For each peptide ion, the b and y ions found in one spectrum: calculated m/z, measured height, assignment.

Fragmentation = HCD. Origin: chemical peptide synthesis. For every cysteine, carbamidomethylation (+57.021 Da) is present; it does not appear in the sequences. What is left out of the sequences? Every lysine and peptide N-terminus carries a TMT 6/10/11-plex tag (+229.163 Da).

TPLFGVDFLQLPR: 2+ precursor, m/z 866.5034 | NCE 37
175.119/7.0% y(1)
272.172/21.0% y(2)
331.218/100.0% b(1)
385.256/9.0% y(3)
428.271/1.0% b(2)
513.314/2.0% y(4)
541.355/17.0% b(3)
626.398/5.0% y(5)
688.423/12.0% b(4)
701.398/3.0% y(12) 2+
745.445/10.0% b(5)
773.467/64.0% y(6)
844.513/20.0% b(6)
888.494/10.0% y(7)
959.540/25.0% b(7)
987.562/4.0% y(8)
1044.584/21.0% y(9)
1106.608/9.0% b(8)
1191.652/20.0% y(10)
1219.692/5.0% b(9)
1304.736/6.0% y(11)
1347.751/5.0% b(10)
1401.789/67.0% y(12)
1460.835/2.0% b(11)

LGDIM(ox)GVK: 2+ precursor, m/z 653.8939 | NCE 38
343.254/30.0% b(1)
376.276/44.0% y(1)
400.276/9.0% b(2)
475.344/8.0% y(2)
515.303/100.0% b(3)
532.366/30.0% y(3)
628.387/18.0% b(4)
679.401/3.0% y(4)
775.422/2.0% b(5)
792.485/3.0% y(5)
832.444/2.0% b(6)
931.512/2.0% b(7)
964.534/2.0% y(7)

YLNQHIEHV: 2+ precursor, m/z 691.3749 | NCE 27
255.145/99.0% y(2)
384.188/48.0% y(3)
393.234/5.0% b(1)
443.243/25.0% b(5) 2+
497.272/17.0% y(4)
499.785/18.0% b(6) 2+
506.318/9.0% b(2)
564.306/76.0% b(7) 2+
620.361/5.0% b(3)
632.835/100.0% b(8) 2+
634.331/9.0% y(5)
748.419/16.0% b(4)
885.478/39.0% b(5)
998.562/42.0% b(6)
1127.605/51.0% b(7)

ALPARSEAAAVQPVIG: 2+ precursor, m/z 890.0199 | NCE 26
189.123/6.0% y(2)
288.192/1.0% y(3)
301.207/4.0% b(1)
385.245/44.0% y(4)
414.291/10.0% b(2)
513.303/9.0% y(5)
548.819/1.0% b(9) 2+
584.338/4.0% b(10) 2+
633.872/10.0% b(11) 2+
697.901/100.0% b(12) 2+
746.428/15.0% b(13) 2+
795.962/96.0% b(14) 2+
852.504/76.0% b(15) 2+
954.557/1.0% b(7)
1025.594/1.0% b(8)
1096.631/2.0% b(9)
1167.668/3.0% b(10)
1266.737/11.0% b(11)
1365.749/4.0% y(14)
1394.795/26.0% b(12)

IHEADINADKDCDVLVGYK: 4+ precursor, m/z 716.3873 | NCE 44
240.660/22.0% b(2) 2+
305.182/42.0% b(3) 2+
340.700/24.0% b(4) 2+
343.254/42.0% b(1)
376.276/50.0% y(1)
398.214/100.0% b(5) 2+
454.756/3.0% b(6) 2+
480.313/50.0% b(2)
511.777/5.0% b(7) 2+
539.339/24.0% y(2)
547.296/2.0% b(8) 2+
596.361/83.0% y(3)
609.356/21.0% b(3)
680.393/10.0% b(4)
695.429/30.0% y(4)
795.420/58.0% b(5)
808.513/7.0% y(5)
840.951/3.0% b(11) 2+
908.504/5.0% b(6)
920.967/1.0% b(12) 2+
978.480/15.0% b(13) 2+
1022.547/5.0% b(7)
1208.611/5.0% b(9)

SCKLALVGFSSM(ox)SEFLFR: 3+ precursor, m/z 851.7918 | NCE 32
175.119/17.9% y(1)
317.202/3.6% b(1)
322.187/3.6% y(2)
417.749/7.1% b(3) 2+
474.291/25.0% b(4) 2+
509.810/75.0% b(5) 2+
566.352/100.0% b(6) 2+
582.340/14.3% y(4)
615.886/82.1% b(7) 2+
644.397/42.8% b(8) 2+
711.382/7.1% y(5)
717.931/25.0% b(9) 2+
761.447/21.4% b(10) 2+
798.414/14.3% y(6)
804.963/7.1% b(11) 2+
878.481/3.6% b(12) 2+
986.518/10.7% b(14) 2+
1018.612/7.1% b(5)
1032.482/7.1% y(8)
1060.052/7.1% b(15) 2+
1119.514/10.7% y(9)
1131.696/10.7% b(6)
1190.128/3.6% b(17) 2+
1230.764/3.6% b(7)
1266.582/3.6% y(10)
1323.604/17.9% y(11)
1422.672/7.1% y(12)

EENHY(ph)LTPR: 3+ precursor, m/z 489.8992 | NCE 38
175.119/28.0% y(1)
272.172/42.0% y(2)
359.213/16.0% b(1)
370.182/48.0% b(4) 2+
373.219/25.0% y(3)
433.700/24.0% y(6) 2+
486.303/69.0% y(4)
488.255/39.0% b(2)
490.721/4.0% y(7) 2+
491.697/40.0% b(5) 2+
548.239/6.0% b(6) 2+
555.242/1.0% y(8) 2+
598.763/2.0% b(7) 2+
602.298/100.0% b(3)
729.333/49.0% y(5)
739.357/13.0% b(4)
866.392/2.0% y(6)